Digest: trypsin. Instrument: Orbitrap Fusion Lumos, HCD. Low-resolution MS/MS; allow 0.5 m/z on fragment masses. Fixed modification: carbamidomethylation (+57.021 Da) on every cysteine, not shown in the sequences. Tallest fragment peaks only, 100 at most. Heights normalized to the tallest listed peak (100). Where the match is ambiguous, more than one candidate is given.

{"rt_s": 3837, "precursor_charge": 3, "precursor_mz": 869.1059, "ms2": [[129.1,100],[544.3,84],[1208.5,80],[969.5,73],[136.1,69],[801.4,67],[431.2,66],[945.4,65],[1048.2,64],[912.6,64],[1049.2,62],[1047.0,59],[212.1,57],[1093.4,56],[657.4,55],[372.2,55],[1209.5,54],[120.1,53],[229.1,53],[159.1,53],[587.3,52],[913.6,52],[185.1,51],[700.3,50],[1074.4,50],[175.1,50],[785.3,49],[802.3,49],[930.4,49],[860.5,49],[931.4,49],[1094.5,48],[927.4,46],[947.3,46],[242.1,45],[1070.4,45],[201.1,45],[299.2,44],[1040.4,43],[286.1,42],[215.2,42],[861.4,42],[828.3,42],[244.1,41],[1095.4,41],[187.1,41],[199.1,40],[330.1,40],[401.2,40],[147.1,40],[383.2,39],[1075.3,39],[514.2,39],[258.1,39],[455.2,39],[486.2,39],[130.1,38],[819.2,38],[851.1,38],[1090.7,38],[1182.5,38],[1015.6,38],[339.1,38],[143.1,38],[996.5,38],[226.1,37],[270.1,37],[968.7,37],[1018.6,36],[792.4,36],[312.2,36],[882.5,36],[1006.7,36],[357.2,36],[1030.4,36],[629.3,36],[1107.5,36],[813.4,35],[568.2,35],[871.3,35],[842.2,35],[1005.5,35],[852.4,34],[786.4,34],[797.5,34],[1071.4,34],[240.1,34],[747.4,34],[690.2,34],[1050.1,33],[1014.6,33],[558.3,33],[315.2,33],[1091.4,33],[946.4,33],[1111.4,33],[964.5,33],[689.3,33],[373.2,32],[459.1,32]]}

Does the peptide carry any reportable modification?
No, none to report.

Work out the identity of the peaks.
147.1 y1
372.2 y3
486.2 y4
587.3 y5
700.3 y6
801.4 y7
930.4 y8
1093.4 y9
1208.5 y10
912.6 y17²⁺
1018.6 y19²⁺
1047.0 y20²⁺
1090.7 y21²⁺
136.1 immonium Y
1094.5 y9 iso1
1209.5 y10 iso1

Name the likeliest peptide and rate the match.
1) VDPNSGVISTGAEGIDYETITNPKK, high, 99%